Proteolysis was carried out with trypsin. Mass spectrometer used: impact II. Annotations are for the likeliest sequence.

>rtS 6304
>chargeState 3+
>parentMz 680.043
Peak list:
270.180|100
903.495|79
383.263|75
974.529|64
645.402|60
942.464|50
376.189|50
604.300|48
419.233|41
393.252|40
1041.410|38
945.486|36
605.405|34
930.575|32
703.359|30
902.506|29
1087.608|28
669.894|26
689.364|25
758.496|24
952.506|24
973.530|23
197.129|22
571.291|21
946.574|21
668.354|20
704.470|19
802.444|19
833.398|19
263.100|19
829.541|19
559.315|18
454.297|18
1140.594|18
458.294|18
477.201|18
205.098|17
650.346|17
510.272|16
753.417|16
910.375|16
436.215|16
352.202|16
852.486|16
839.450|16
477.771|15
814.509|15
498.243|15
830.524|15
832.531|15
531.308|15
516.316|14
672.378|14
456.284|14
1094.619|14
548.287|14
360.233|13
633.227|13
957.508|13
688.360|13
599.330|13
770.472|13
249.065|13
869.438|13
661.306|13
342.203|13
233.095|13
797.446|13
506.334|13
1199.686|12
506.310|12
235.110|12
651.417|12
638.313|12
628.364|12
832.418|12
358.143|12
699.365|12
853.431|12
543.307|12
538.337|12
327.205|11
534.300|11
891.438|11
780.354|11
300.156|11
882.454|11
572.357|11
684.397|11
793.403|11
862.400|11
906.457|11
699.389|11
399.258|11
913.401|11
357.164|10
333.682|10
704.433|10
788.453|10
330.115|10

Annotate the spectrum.
376.189,b3
604.300,b5
393.252,y3
945.486,b8
605.405,y5
703.359,b6
197.129,y3 2+
946.574,y8
704.470,y6
263.100,b2
832.531,y7
506.334,y4
235.110,a2

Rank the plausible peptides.
FDLLDVLEFNQVVIFVK (99%)

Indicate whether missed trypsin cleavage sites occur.
None present.

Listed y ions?
y3, y4, y5, y6, y7 and y8.

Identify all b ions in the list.
b2, b3, b5, b6 and b8.